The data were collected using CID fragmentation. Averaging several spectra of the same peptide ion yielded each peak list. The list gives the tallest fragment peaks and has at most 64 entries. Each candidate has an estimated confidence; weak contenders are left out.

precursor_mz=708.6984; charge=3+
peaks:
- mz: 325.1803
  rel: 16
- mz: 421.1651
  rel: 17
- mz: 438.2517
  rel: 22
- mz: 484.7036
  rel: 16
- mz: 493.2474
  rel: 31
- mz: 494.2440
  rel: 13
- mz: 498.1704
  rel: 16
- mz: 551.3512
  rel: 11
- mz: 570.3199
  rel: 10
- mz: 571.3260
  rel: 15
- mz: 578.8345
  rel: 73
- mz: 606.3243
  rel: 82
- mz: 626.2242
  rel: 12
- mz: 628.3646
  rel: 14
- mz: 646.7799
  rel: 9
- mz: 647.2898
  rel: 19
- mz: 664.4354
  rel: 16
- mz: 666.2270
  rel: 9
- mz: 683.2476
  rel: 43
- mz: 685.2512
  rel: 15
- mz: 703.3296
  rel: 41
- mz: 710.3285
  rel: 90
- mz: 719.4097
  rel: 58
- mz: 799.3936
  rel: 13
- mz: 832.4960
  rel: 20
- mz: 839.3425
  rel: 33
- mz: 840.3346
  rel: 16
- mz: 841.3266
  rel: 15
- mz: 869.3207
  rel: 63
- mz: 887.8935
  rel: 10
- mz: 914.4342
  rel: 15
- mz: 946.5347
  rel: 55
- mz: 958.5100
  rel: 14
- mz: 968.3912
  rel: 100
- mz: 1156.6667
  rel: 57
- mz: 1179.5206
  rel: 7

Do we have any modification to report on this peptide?
No, nothing to report.

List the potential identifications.
HMNDQGWVPINLILGFNR
P(correct): 0.99

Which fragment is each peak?
| m/z | ion |
|---|---|
| 325.1803 | int PIN |
| 484.7036 | b8 2+ |
| 493.2474 | y4 |
| 494.2440 | y4 isotope |
| 498.1704 | b4 |
| 551.3512 | int PINLI |
| 570.3199 | y10-NH3 2+ |
| 578.8345 | y10 2+ |
| 606.3243 | y5 |
| 626.2242 | b5 |
| 628.3646 | y11 2+ |
| 646.7799 | b11 2+ |
| 664.4354 | int PINLIL |
| 666.2270 | b6-NH3 |
| 683.2476 | b6 |
| 703.3296 | b12 2+ |
| 719.4097 | y6 |
| 832.4960 | y7 |
| 841.3266 | a7 |
| 869.3207 | b7 |
| 946.5347 | y8 |
| 968.3912 | b8 |
| 1156.6667 | y10 |